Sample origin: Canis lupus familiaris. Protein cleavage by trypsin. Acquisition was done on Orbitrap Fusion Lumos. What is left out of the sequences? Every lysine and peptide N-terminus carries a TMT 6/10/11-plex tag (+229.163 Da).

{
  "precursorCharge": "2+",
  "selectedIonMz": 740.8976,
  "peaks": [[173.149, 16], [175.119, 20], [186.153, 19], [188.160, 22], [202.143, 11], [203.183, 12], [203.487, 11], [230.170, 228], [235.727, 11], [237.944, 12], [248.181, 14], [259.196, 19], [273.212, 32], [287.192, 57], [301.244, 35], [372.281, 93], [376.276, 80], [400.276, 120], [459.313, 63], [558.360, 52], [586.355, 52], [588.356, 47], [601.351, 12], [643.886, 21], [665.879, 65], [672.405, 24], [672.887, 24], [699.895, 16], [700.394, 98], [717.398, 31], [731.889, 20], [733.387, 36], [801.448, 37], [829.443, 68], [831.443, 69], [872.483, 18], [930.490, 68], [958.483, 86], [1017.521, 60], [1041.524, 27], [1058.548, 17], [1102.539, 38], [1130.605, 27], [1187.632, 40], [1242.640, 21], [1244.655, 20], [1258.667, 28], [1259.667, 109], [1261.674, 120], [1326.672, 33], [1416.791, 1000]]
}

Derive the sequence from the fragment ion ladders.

Precursor: m/z 740.8976; charge: 2+; neutral mass: 1479.781 Da.

Reading the b ions from the N-terminus, with a proton (1.007) as the start:
b1 287.192: +286.185 = G with the terminal +229.16
b2 400.276: +113.084 = L/I
b3 586.355: +186.079 = W
b4 700.394: +114.039 = N
b5 829.443: +129.049 = E
b6 958.483: +129.040 = E
Mass difference, last b ion to MH+ minus H2O: 504.29 = a gap consistent with K(+229.16) + M(+15.99)

Partial sequence: GLWNEE[504.29]. Leu and Ile weigh the same, so both are written L.

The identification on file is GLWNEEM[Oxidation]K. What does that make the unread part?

The gap of 504.29 is M[Oxidation]K[TMT6plex], calculated 504.293.
Whole peptide: calculated 1479.780 Da, measured 1479.781.

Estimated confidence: very strong, 99%
Fragment assignments: 230.170 cleaved tag; 259.196 a1; 287.192 b1; 372.281 a2; 376.276 y1; 400.276 b2; 459.313 y2-CH4SO; 558.360 a3; 586.355 b3; 588.356 y3-CH4SO; 672.405 a4; 700.394 b4; 717.398 y4-CH4SO; 731.889 parent-H2O(2+); 801.448 a5; 829.443 b5; 831.443 y5-CH4SO; 930.490 a6; 958.483 b6; 1017.521 y6-CH4SO; 1041.524 b7-CH4SO; 1130.605 y7-CH4SO